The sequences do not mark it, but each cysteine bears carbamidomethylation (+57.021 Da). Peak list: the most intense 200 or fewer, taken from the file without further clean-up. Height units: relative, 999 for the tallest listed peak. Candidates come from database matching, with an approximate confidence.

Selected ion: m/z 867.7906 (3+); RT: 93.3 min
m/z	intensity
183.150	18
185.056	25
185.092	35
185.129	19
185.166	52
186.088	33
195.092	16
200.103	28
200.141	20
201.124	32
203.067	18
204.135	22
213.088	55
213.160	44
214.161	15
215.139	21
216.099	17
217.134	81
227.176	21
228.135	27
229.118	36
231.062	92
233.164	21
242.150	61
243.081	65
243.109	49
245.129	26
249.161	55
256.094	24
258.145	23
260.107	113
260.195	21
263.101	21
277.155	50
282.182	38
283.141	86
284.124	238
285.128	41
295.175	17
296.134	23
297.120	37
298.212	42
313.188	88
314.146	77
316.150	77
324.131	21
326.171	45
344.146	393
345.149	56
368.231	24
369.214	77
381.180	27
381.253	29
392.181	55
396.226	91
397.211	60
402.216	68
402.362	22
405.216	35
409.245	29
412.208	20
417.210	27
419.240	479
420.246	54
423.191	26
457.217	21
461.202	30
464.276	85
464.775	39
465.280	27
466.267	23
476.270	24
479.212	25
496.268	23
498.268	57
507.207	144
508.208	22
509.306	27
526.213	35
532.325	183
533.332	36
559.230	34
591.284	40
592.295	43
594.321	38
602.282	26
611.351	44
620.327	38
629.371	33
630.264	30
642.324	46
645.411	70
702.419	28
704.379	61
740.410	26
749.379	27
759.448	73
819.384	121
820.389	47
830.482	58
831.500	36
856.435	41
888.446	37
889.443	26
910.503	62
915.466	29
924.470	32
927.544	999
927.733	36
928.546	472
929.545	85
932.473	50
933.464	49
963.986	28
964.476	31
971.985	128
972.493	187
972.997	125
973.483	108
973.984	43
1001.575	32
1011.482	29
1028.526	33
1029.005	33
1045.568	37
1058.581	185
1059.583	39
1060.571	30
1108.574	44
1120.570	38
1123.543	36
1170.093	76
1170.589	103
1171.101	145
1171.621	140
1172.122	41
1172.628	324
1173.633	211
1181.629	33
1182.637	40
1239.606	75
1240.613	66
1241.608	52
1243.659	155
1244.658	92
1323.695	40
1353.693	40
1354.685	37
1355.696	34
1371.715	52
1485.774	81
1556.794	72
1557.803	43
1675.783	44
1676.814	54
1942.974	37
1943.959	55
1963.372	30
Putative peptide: DDLYLQALLANQANMPANLLPFR, probability 0.99
Mods: none
Calculated monoisotopic mass: 2600.3421 Da
Mass error: +3.0 ppm
Matched intensity: 58%
Matched peaks: y8 927.544 | y3 419.240 | y8+i 928.546 | b3 344.146 | y10 1172.628 | y10+i 1173.633 | y9 1058.581 | y4 532.325 | y11 1243.659 | b4 507.207 | b7 819.384 | b2 231.062 | y11+i 1244.658 | PANL internal 396.226 | LQA internal 313.188 | PAN internal 283.141 | y8+2i 929.545 | y8^2 464.276 | PF-CO internal 217.134 | y13 1485.774 | a3 316.150 | ANQ internal 314.146 | y6 759.448 | y14 1556.794 | y5 645.411 | y3-NH3 402.216 | y8-NH3 910.503 | LQ internal 242.150 | y7 830.482 | b3+i 345.149 | DLY internal 392.181 | LY-CO internal 249.161 | y3+i 420.246 | y12 1371.715 | b8 932.473 | LY internal 277.155 | NQ internal 243.109 | b7+i 820.389 | y14+i 1557.803 | ALL internal 298.212 | y8^2+i 464.775 | y9+i 1059.583 | b9 1045.568 | y4+i 533.332 | DL internal 229.118 | YLQ internal 405.216 | AN internal 186.088 | b9-NH3 1028.526 | DL-CO internal 201.124 | QA internal 200.103 | PANLL internal 509.306 | NL internal 228.135 | y8^2+2i 465.280 | PF internal 245.129 | b5-H2O 602.282 | a4 479.212 | b4+i 508.208 | LL internal 227.176 | NL-CO internal 200.141 | AL internal 185.129 | a2 203.067

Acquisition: Proteins were digested with trypsin. Precursors were fragmented using HCD.